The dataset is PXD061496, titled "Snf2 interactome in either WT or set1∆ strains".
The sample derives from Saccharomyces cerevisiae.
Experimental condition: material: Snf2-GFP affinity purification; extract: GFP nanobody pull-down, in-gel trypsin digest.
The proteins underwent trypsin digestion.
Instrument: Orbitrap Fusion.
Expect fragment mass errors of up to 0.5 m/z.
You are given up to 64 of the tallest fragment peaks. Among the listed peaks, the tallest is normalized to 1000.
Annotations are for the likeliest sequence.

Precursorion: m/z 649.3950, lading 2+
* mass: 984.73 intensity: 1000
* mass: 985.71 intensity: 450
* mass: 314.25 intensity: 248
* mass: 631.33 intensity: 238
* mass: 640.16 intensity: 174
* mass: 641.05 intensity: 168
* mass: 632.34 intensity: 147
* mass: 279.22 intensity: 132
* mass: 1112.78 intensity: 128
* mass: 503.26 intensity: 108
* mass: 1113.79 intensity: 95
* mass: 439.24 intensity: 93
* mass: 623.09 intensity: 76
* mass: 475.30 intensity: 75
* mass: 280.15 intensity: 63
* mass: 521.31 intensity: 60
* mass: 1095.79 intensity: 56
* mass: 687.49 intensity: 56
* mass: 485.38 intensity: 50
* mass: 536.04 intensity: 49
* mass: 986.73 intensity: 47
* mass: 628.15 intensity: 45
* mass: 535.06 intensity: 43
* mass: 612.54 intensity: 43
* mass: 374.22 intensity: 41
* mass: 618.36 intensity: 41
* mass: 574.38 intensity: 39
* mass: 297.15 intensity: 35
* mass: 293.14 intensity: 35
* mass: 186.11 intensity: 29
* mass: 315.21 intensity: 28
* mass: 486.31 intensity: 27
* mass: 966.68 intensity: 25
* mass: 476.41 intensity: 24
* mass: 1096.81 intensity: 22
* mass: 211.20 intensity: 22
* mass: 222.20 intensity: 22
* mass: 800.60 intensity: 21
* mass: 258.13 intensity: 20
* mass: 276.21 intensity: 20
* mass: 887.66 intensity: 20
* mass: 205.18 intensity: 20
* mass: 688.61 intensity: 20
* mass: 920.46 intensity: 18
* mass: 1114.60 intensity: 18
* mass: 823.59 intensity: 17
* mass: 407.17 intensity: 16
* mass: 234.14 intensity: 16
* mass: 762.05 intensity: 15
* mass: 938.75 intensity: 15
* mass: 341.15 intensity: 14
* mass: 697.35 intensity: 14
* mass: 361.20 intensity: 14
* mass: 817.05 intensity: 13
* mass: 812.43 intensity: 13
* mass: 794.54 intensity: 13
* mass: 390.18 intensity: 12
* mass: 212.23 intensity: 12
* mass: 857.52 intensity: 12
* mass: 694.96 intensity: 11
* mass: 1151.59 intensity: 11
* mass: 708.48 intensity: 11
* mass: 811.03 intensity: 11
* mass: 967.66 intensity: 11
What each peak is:
- 186.11: b1
- 297.15: b2-NH3
- 314.25: b2
- 475.30: y5
- 476.41: y5 iso1
- 574.38: y6
- 640.16: precursor-H2O(2+)
- 687.49: y7
- 688.61: y7 iso1
- 800.60: y8
- 823.59: b7
- 887.66: y9
- 966.68: y10-H2O
- 984.73: y10
- 985.71: y10 iso1
- 1095.79: y11-NH3
- 1096.81: y11-NH3 iso1
- 1112.78: y11
- 1113.79: y11 iso1
Ranking:
  [+57.0215]-KQPSILVGGTLK: moderate
  K[+57.0215]QPSILVGGTLK: very weak
The site of the modification is ambiguous.
Neutral mass: 1296.775 Da